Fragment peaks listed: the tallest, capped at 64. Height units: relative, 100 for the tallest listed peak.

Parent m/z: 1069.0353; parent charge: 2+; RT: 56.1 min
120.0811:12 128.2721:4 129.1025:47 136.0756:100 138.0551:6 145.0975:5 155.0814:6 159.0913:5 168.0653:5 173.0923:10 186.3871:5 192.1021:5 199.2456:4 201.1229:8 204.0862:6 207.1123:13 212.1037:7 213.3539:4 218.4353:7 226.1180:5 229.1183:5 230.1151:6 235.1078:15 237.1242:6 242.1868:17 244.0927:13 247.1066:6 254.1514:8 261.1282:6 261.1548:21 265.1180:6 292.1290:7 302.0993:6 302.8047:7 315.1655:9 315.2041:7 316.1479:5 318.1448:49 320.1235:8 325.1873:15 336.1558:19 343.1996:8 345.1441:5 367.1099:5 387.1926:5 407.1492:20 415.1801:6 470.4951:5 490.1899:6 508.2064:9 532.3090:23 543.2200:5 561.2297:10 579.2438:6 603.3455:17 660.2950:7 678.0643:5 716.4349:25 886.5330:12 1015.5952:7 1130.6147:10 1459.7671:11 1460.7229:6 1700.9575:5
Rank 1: ATYAGDVTDIDEGILAGTLKN
Chance of being right: 99%
Mods: none
Formula: C92H149N23O35
Error: -1.2 ppm
Explained intensity: 65%
Cleavages seen: 11 of 20
Neutral mass: 2136.056 Da
Peptide ends: one end was not made by the enzyme
Order taken from the database: A1-T2, A4-D6, T8-I10, G13-I14, G17-L19, K20-N21
Identified fragments:
120.0811 12 ?
128.2721 4 ?
129.1025 47 ?
136.0756 100 Imm-Y
138.0551 6 ?
145.0975 5 a2
155.0814 6 b2-H2O
159.0913 5 ?
168.0653 5 ?
173.0923 10 b2
186.3871 5 ?
192.1021 5 ?
199.2456 4 ?
201.1229 8 internal VT
204.0862 6 ?
207.1123 13 internal YA-CO
212.1037 7 internal AGT-H2O
213.3539 4 ?
218.4353 7 ?
226.1180 5 ?
229.1183 5 internal DI
230.1151 6 internal AGT
235.1078 15 internal YA
237.1242 6 internal TY-CO
242.1868 17 internal LK
244.0927 13 internal AGD
247.1066 6 internal TY-H2O
254.1514 8 ?
261.1282 6 ?
261.1548 21 y2
265.1180 6 internal TY
292.1290 7 internal YAG
302.0993 6 internal DEG
302.8047 7 ?
315.1655 9 ?
315.2041 7 ?
316.1479 5 internal DVT
318.1448 49 b3-H2O
320.1235 8 ?
325.1873 15 ?
336.1558 19 b3
343.1996 8 internal LAGT
345.1441 5 ?
367.1099 5 ?
387.1926 5 ?
407.1492 20 ?
415.1801 6 internal IDEG
470.4951 5 ?
490.1899 6 ?
508.2064 9 ?
532.3090 23 y5
543.2200 5 ?
561.2297 10 b6-H2O
579.2438 6 b6
603.3455 17 y6
660.2950 7 b7-H2O
678.0643 5 ?
716.4349 25 y7
886.5330 12 y9
1015.5952 7 y10
1130.6147 10 y11
1459.7671 11 y14
1460.7229 6 ?
1700.9575 5 ?

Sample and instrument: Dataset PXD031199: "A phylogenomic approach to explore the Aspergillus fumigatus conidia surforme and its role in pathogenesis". Sample conditions: material: conidial surface peptides (trypsin shaving); medium: potato dextrose agar. Cleaved with trypsin. MS used: Q Exactive HF.